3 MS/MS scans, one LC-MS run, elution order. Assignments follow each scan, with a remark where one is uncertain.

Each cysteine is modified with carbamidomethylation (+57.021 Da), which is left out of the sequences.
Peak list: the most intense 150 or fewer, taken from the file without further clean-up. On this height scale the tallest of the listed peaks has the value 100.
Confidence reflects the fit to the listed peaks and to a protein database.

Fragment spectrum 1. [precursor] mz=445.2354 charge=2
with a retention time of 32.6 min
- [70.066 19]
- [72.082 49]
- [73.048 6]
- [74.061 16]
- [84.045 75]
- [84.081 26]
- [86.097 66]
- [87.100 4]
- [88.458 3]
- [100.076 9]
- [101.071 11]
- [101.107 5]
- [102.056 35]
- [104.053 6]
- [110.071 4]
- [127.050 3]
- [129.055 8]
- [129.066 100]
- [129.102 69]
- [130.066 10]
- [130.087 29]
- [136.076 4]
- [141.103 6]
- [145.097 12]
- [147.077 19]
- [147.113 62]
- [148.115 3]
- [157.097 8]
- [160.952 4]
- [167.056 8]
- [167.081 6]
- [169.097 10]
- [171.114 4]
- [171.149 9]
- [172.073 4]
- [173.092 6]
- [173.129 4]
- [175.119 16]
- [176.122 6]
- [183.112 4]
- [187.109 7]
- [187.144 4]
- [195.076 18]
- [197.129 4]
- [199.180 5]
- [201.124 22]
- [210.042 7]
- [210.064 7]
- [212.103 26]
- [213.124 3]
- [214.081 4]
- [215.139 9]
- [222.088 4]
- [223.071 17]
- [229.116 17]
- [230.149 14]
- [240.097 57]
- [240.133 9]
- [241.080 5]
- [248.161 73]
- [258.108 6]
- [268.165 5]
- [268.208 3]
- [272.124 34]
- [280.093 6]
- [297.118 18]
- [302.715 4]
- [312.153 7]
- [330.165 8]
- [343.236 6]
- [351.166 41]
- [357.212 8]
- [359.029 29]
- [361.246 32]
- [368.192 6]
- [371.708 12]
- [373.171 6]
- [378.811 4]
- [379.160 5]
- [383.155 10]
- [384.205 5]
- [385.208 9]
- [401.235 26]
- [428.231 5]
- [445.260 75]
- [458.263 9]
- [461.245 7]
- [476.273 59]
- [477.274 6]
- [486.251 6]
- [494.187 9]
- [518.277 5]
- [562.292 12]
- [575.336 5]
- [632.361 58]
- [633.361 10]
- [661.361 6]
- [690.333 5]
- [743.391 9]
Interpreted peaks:
imm E-H2O	84.045
y2	248.161
y1-H2O	129.102
imm L/I	86.097
y1	147.113
y4	476.273
y6	632.361
b2-H2O	240.097
imm V	72.082
a1	102.056
internal GVD	272.124
y3	361.246
y1-NH3	130.087
imm K-NH3	84.081
b3-H2O	297.118
imm T	74.061
y2-H2O	230.149
y7-H2O 2+	371.708
imm Q	101.071
y6 M+1	633.361
y4-H2O	458.263
y7-NH3	743.391
internal GVDL	385.208
internal DLT	330.165
internal DLT-H2O	312.153
y3-H2O	343.236
b2	258.108
y4 M+1	477.274
y5	575.336
imm K	101.107
b2-NH3	241.080
imm L/I M+1	87.100
y1 M+1	148.115
Proposed peptide: EQGVDLTK
Certainty: 95%
Other contenders: none found
Theoretical neutral mass: 888.4553 Da; Observed mass: 888.456 Da

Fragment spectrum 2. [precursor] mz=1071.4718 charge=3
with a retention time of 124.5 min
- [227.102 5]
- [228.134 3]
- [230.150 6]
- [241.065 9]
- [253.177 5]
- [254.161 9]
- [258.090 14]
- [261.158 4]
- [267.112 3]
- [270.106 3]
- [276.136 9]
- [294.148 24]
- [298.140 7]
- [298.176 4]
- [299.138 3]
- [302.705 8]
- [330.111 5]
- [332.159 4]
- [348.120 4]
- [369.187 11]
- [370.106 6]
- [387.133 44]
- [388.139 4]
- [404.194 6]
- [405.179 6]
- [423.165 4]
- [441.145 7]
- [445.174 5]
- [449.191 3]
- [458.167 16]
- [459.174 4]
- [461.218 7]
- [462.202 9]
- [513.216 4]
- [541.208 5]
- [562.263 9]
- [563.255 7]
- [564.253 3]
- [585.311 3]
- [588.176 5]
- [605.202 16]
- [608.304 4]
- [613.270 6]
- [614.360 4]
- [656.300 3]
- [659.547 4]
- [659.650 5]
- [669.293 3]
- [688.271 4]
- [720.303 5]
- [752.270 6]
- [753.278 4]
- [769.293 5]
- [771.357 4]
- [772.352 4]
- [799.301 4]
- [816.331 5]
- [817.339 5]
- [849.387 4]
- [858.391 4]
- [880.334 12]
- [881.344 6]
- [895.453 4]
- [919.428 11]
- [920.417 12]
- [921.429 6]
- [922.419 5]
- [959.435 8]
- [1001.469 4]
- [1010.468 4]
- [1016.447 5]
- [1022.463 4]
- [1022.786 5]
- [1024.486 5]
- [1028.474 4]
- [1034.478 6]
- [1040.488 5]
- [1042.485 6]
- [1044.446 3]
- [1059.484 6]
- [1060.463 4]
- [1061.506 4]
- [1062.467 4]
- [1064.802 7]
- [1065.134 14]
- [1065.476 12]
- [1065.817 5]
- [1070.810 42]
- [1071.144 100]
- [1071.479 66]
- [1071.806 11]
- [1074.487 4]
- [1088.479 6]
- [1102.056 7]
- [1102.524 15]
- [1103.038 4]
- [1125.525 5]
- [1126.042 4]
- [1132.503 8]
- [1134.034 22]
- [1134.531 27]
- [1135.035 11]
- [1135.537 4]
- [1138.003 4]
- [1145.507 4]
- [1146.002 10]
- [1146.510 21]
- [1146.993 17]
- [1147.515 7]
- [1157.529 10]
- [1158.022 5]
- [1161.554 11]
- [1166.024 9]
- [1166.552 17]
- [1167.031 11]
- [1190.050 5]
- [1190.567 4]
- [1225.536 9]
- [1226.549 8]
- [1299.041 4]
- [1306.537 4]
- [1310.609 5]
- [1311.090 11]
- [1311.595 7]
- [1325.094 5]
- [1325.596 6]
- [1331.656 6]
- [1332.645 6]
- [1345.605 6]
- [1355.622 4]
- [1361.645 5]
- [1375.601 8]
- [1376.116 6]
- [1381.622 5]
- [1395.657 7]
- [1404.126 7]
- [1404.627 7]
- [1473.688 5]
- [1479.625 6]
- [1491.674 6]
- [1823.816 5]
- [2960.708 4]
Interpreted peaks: none
Proposed peptide: no peptide assigned
Observed mass: 3211.394 Da

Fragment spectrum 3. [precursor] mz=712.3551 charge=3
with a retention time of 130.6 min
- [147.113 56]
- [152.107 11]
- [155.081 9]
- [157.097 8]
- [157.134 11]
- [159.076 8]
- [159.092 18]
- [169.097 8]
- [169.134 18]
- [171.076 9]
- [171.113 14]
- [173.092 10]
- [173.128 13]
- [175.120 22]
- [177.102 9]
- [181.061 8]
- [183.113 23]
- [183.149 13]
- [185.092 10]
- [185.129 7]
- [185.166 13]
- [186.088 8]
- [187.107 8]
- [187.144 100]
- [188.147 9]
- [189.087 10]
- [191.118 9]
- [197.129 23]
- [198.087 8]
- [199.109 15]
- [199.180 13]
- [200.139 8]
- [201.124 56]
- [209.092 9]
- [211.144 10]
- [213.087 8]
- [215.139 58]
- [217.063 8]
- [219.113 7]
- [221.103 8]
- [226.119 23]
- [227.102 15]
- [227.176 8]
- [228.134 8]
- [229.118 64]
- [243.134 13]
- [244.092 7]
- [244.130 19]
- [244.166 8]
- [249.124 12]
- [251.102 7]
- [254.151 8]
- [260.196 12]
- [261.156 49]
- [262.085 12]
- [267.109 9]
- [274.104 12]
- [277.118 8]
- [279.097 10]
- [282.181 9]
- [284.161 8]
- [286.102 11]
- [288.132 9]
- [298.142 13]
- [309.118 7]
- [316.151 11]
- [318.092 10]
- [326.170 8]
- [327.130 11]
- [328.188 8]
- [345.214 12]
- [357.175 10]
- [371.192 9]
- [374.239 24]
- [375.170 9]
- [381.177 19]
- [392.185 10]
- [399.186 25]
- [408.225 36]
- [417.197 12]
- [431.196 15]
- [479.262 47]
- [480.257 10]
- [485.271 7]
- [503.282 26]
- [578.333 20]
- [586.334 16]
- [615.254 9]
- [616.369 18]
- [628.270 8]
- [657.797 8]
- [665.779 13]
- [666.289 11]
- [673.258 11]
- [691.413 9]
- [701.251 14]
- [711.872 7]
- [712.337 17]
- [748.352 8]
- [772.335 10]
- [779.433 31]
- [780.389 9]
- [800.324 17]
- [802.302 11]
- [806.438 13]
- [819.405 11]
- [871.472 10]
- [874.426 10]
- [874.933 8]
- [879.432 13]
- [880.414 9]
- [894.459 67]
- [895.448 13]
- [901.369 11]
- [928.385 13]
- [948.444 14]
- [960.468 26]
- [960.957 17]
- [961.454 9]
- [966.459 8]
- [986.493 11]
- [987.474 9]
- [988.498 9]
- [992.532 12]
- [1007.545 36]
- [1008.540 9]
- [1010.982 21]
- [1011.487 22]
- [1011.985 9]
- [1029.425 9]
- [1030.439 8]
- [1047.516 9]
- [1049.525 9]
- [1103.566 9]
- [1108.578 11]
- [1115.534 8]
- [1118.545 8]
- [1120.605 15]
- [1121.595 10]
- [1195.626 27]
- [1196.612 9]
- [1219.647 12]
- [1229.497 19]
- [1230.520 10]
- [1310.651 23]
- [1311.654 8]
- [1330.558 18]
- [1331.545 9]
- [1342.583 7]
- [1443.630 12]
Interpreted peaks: none
Proposed peptide: none found
Observed mass: 2134.043 Da

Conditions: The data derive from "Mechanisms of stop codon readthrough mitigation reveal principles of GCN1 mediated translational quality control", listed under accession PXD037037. The study's record names Caenorhabditis elegans and Homo sapiens. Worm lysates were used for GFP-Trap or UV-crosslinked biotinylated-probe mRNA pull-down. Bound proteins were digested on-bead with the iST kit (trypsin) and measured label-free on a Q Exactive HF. Enzyme used for proteolysis: trypsin. Acquisition: HCD on Q Exactive HF.